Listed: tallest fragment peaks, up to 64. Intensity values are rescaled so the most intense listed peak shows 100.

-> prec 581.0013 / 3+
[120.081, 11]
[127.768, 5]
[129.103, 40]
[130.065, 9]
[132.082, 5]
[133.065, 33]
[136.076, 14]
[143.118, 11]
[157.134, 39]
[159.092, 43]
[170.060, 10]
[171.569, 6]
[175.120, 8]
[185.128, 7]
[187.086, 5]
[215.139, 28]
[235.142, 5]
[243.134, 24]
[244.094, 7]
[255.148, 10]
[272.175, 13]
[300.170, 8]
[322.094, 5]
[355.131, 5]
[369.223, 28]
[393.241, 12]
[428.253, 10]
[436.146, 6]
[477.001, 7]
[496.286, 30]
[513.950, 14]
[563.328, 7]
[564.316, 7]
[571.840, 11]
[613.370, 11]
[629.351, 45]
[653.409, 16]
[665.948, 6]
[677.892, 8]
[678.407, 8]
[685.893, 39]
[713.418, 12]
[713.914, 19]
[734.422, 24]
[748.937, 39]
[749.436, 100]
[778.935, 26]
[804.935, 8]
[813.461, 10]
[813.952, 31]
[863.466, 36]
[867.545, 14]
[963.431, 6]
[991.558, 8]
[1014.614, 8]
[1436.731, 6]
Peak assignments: 175.120 = y1 +R, 272.175 = y2 +P, 369.223 = y3 +P, 653.409 = y6 +GVK, 867.545 = y8 +TL, 1014.614 = y9 +F, 571.840 = y10 2+ +Q, 629.351 = y11 2+ +D, 685.893 = y12 2+ +L, 778.935 = y13 2+ +W, 185.128 = b2 +AI, 255.148 = y2-NH3, 563.328 = y10-NH3 2+, 677.892 = b12-H2O 2+, 157.134 = a2, 120.081 = imm. F, 159.092 = imm. W
Possible identities:
1) AIWLDQFTLGVKPPR (99%)
Monoisotopic mass: 1739.9723 Da | Explained intensity: 34% | Bonds covered: 10 of 14 | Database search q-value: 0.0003 | Source protein: Tricalbin-2 (TCB2, P48231) | Neutral mass: 1739.982 Da | Order taken from the database: A1-I2, T8-L9, G10-K12

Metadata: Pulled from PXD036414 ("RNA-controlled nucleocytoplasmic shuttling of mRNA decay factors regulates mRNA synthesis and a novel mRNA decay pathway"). The biological material was derived from Saccharomyces cerevisiae. Enzyme used for proteolysis: trypsin. Instrument: Q Exactive, HCD.